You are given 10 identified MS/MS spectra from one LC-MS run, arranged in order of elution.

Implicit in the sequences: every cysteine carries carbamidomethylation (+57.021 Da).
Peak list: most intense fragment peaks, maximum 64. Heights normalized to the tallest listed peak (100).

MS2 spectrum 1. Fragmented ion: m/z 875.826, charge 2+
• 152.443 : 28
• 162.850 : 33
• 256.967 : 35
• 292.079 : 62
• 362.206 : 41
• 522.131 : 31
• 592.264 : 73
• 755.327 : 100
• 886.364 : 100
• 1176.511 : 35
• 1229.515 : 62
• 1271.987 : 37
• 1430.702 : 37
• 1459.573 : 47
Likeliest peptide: MCDDTNQMYDDTNK 0.90
Mods: only the fixed ones
Theoretical neutral mass: 1749.6280 Da
Bonds covered: 6 of 13
Identified fragments:
mz,ion
755.327,y6
886.364,y7
592.264,y5
292.079,b2
1229.515,y10
1459.573,y12
362.206,y3
522.131,b4

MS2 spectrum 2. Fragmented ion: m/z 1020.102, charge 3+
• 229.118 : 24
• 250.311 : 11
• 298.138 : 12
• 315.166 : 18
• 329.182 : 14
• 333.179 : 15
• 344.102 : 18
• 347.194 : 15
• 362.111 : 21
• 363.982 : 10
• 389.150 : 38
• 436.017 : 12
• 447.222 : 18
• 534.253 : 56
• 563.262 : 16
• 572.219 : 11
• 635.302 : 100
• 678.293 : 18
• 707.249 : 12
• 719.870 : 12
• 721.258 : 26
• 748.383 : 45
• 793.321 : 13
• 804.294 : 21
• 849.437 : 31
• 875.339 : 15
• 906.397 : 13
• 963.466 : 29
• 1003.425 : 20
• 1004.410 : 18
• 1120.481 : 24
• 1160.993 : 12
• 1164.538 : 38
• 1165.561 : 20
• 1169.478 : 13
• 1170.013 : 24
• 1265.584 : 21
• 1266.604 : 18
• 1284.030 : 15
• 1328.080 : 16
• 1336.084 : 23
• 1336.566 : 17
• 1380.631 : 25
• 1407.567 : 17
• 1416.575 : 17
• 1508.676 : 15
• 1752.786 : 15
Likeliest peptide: DICSNMVDDEKNEQDTSNNTITSNEGK 0.99
Mods: only the fixed ones
Theoretical neutral mass: 3057.2775 Da
Bonds covered: 14 of 26
Identified fragments:
mz,ion
635.302,y6
534.253,y5
748.383,y7
389.150,b3
1164.538,y11
849.437,y8
963.466,y9
721.258,b6
1380.631,y13
229.118,b2
1265.584,y12
362.111,int CSN
447.222,y4
344.102,int CSN-H2O
315.166,y3-H2O
1508.676,y14
333.179,y3
329.182,int NTI
1160.993,y21-NH3^2
572.219,b5-H2O

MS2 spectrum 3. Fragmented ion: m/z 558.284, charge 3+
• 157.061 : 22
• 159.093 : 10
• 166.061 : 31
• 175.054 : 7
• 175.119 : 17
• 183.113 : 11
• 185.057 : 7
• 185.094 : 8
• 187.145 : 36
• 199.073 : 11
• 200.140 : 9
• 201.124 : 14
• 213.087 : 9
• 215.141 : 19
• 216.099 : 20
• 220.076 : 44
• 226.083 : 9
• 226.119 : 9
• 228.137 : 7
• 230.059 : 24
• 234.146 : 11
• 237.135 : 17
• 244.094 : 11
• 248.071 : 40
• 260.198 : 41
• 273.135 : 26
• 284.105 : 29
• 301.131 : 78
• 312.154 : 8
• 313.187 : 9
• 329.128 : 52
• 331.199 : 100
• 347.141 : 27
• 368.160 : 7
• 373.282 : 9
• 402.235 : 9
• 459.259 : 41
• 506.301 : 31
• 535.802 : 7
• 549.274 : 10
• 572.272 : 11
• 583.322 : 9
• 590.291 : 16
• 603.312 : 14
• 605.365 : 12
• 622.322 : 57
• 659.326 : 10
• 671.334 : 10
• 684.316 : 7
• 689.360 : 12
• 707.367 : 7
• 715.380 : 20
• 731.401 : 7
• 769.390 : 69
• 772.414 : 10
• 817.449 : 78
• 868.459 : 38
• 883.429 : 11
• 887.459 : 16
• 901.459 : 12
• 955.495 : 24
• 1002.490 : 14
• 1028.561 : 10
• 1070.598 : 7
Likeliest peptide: NEYTHANNENIILK 0.90
Mods: none
Theoretical neutral mass: 1671.8216 Da
Bonds covered: 4 of 13
Identified fragments:
mz,ion
260.198,y2
187.145,y3^2
715.380,y12^2
216.099,a2
244.094,b2
373.282,y3
583.322,y10^2
226.083,b2-H2O
Probably co-isolated: CSVFYGAPSK/2 at m/z 558.27, with y2 234.146, b2 248.071, y3 331.199, b3 347.141, y4 402.235, y5 459.259, y6 622.322, y7 769.390, y8 868.459, y9 955.495

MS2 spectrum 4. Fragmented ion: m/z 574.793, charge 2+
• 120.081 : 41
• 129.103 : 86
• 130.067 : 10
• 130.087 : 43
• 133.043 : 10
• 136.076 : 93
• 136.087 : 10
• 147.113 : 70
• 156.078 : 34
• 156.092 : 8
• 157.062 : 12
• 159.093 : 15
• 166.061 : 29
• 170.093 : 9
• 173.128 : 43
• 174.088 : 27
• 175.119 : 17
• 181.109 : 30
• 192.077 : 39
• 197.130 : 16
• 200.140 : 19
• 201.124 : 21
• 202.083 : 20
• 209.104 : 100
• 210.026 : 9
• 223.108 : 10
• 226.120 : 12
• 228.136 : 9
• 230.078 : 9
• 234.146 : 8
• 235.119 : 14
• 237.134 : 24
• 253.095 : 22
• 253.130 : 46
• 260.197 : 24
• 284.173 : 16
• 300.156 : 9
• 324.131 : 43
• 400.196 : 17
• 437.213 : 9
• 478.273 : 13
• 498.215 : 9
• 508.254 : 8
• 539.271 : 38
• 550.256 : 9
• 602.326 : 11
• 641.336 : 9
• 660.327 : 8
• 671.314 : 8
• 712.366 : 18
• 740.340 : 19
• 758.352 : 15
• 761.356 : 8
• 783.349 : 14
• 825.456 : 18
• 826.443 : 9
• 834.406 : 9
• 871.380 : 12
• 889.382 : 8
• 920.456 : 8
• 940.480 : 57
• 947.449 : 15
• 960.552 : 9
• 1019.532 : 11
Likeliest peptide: AHDIAYSMIK 0.99
Mods: none
Theoretical neutral mass: 1147.5696 Da
Bonds covered: 9 of 9
Identified fragments:
mz,ion
209.104,b2
136.076,imm Y
129.103,y1-H2O
147.113,y1
940.480,y8
324.131,b3
130.087,y1-NH3
539.271,y9^2
181.109,a2
260.197,y2
253.095,int HD
740.340,b7-H2O
825.456,y7
712.366,y6
758.352,b7
478.273,y4
871.380,b8-H2O
437.213,b4
300.156,int DIA
641.336,y5
508.254,b5
889.382,b8
671.314,b6

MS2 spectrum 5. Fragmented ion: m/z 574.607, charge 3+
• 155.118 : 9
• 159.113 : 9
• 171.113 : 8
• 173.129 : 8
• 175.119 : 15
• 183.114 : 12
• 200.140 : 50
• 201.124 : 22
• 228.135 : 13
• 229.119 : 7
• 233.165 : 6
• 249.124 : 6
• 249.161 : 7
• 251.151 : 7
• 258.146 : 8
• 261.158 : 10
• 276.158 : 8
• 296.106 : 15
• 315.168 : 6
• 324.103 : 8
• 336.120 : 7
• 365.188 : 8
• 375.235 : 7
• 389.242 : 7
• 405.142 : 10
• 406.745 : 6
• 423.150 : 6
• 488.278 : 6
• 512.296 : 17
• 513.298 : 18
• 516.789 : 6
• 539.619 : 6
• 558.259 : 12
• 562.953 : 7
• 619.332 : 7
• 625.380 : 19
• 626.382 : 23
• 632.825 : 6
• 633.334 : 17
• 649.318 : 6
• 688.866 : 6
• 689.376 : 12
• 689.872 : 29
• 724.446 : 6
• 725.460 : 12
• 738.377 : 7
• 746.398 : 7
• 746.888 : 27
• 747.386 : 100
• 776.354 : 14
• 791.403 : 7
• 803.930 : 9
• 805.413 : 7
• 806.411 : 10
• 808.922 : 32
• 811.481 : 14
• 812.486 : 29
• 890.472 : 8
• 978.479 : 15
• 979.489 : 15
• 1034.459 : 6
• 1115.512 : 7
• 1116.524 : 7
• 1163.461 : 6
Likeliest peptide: GICYLHNNMTEIEK 0.90
Mods: only the fixed ones
Theoretical neutral mass: 1720.7913 Da
Bonds covered: 5 of 13
Identified fragments:
mz,ion
776.354,y12^2
558.259,y9^2
171.113,b2
276.158,y2
258.146,y2-H2O
619.332,y5
389.242,y3
1116.524,y9 M+1
1115.512,y9
Probably co-isolated: DGYSVIHLSR/2 at m/z 573.80, with y1 175.119, b3 336.120, y3 375.235, b4 423.150, y4 512.296, y5 625.380, y6 724.446, y7 811.481

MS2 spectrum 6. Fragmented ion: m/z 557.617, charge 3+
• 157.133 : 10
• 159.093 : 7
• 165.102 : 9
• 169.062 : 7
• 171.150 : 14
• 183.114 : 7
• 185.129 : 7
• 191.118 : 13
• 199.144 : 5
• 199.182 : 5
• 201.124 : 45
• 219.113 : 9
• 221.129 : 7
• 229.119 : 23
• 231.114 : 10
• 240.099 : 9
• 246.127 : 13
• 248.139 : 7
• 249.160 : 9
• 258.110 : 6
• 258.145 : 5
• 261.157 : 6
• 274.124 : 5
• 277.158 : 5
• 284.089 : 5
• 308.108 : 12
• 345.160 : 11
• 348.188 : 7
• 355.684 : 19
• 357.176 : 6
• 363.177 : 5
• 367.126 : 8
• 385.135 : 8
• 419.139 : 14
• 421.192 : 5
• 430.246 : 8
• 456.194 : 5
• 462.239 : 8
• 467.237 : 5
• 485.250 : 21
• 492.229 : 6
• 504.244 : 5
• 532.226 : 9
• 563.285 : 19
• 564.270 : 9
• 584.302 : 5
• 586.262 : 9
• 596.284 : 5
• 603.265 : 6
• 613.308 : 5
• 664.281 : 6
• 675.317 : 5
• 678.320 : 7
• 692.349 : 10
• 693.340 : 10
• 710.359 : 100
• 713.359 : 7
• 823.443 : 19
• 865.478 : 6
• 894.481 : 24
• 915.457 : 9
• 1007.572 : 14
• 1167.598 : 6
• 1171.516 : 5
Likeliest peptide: VEQFCIALPQHSNK 0.99
Mods: only the fixed ones
Theoretical neutral mass: 1669.8246 Da
Bonds covered: 11 of 13
Identified fragments:
mz,ion
710.359,y6
201.124,a2
894.481,y8
229.119,b2
485.250,y4
823.443,y7
355.684,y6^2
1007.572,y9
246.127,int CI-CO
308.108,int FC
345.160,int CIA
693.340,y6-NH3
157.133,int IA-CO
692.349,y6-H2O
240.099,int EQ-H2O
348.188,y3
713.359,y12-NH3^2
185.129,int IA
664.281,b5
258.110,int EQ
1167.598,y10
261.157,y2
357.176,b3
492.229,int FCIA
596.284,y5-NH3
467.237,y4-H2O
613.308,y5
363.177,int PQH
421.192,int FCI
584.302,y10^2
504.244,b4
274.124,int CI

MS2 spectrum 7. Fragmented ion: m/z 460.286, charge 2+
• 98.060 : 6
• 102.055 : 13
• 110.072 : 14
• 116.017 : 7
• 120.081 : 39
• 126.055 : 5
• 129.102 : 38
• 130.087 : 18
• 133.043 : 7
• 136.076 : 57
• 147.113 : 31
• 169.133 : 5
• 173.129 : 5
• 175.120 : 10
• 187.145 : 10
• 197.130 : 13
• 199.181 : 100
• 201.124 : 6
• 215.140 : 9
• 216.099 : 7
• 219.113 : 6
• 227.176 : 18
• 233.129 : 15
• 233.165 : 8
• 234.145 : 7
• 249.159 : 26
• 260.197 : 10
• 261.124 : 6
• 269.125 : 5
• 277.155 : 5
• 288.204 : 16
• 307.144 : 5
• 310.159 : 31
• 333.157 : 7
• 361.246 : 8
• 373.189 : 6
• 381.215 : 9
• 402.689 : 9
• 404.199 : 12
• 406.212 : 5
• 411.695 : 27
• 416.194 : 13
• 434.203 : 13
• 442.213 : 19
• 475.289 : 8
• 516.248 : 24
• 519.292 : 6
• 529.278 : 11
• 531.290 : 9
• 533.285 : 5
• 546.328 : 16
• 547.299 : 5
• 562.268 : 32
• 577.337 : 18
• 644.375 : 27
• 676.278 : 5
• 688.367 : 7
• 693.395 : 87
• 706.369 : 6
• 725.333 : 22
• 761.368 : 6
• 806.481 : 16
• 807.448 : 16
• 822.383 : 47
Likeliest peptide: IIFANTIK 0.99
Mods: none
Theoretical neutral mass: 918.5539 Da
Bonds covered: 7 of 7
Identified fragments:
mz,ion
199.181,a2
693.395,y6
120.081,imm F
129.102,y1-H2O
147.113,y1
227.176,b2
130.087,y1-NH3
806.481,y7
546.328,y5
434.203,int FANT
260.197,y2
361.246,y3
475.289,y4
333.157,int FAN

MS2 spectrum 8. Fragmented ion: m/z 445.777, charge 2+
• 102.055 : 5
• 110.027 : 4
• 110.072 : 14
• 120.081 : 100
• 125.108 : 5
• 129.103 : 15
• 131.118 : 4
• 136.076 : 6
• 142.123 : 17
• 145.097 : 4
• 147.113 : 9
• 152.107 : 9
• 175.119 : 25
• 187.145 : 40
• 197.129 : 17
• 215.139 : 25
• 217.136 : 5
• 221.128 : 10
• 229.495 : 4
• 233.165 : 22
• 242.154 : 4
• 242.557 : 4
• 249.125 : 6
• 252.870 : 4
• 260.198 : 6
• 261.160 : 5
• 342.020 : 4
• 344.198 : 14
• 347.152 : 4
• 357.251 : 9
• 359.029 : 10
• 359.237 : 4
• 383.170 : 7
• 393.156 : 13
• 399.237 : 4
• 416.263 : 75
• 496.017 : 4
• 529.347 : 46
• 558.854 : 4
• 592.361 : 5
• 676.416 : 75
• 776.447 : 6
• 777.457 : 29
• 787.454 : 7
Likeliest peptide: LTFIGALR 0.99
Mods: none
Theoretical neutral mass: 889.5385 Da
Bonds covered: 6 of 7
Identified fragments:
mz,ion
120.081,imm F
416.263,y4
676.416,y6
529.347,y5
187.145,a2
777.457,y7
215.139,b2
175.119,y1
233.165,int FI-CO
197.129,b2-H2O
344.198,b3-H2O
221.128,int TF-CO
249.125,int TF
261.160,int FI
399.237,y4-NH3
359.237,y3

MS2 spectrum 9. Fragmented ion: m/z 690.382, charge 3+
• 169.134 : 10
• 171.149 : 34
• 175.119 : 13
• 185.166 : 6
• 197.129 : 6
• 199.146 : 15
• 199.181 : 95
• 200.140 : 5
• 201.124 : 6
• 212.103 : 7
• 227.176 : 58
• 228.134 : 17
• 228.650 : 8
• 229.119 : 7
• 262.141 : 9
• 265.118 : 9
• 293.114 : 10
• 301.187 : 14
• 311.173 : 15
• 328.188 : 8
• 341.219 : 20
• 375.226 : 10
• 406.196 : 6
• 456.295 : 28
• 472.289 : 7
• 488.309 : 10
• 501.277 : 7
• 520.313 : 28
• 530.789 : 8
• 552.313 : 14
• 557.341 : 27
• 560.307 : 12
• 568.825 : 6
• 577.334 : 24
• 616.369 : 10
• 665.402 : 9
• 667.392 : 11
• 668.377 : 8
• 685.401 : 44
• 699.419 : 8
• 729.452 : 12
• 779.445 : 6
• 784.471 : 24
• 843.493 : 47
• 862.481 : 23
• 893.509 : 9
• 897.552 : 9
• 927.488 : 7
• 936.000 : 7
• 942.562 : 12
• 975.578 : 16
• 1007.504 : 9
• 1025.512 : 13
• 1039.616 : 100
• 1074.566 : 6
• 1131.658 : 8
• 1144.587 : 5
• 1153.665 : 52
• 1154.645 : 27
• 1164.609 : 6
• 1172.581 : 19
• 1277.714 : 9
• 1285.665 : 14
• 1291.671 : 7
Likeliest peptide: VVELLSHCSFLVQTPALR 0.99
Mods: only the fixed ones
Theoretical neutral mass: 2068.1139 Da
Bonds covered: 10 of 17
Identified fragments:
mz,ion
685.401,y6
171.149,a2
456.295,y4
557.341,y5
784.471,y7
862.481,y15-H2O^2
1172.581,b10
199.146,b2
1285.665,b11
1025.512,b9
175.119,y1
667.392,y6-H2O
897.552,y8
1007.504,b9-H2O
328.188,b3
668.377,y6-NH3
228.650,y4^2
1131.658,y10
936.000,y16^2
927.488,y16-NH3^2
1144.587,a10
Probably co-isolated: IINPVNLQILDK/2 at m/z 690.42, with b2 227.176, y2 262.141, b3 341.219, y3 375.226, y4 488.309, y5 616.369, y6 729.452, y7 843.493, y8 942.562, y9 1039.616, y10 1153.665

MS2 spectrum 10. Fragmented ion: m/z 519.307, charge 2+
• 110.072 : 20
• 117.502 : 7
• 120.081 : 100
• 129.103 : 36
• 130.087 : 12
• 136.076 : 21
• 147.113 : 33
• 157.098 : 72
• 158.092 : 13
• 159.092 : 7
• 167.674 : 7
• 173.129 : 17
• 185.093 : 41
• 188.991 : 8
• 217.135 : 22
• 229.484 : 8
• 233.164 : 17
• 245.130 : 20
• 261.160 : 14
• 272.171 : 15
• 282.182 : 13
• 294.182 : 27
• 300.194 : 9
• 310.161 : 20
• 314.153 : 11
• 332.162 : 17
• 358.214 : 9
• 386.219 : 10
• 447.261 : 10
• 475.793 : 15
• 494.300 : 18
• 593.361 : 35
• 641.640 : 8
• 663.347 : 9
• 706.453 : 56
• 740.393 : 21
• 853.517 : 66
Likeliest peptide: SPFLVSLFK 0.99
Mods: none
Theoretical neutral mass: 1036.5957 Da
Bonds covered: 7 of 8
Identified fragments:
mz,ion
120.081,imm F
157.098,a2
853.517,y7
706.453,y6
185.093,b2
129.103,y1-H2O
593.361,y5
147.113,y1
294.182,y2
217.135,int PF-CO
245.130,int PF
494.300,y4
233.164,int FL-CO
332.162,b3
475.793,y8^2
261.160,int FL
282.182,int LVS-H2O
130.087,y1-NH3
314.153,b3-H2O
447.261,int FLVS
358.214,int PFL
300.194,int LVS

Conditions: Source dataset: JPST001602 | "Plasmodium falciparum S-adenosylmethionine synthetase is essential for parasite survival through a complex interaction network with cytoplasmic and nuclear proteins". Sample conditions: organism: Plasmodium falciparum; strain: NF54; extract: streptavidin pull-down of biotinylated proteins; method: nanoLC-MS/MS Orbitrap Exploris 480 DDA positive mode. Enzyme: trypsin. Method used for fragmentation: HCD.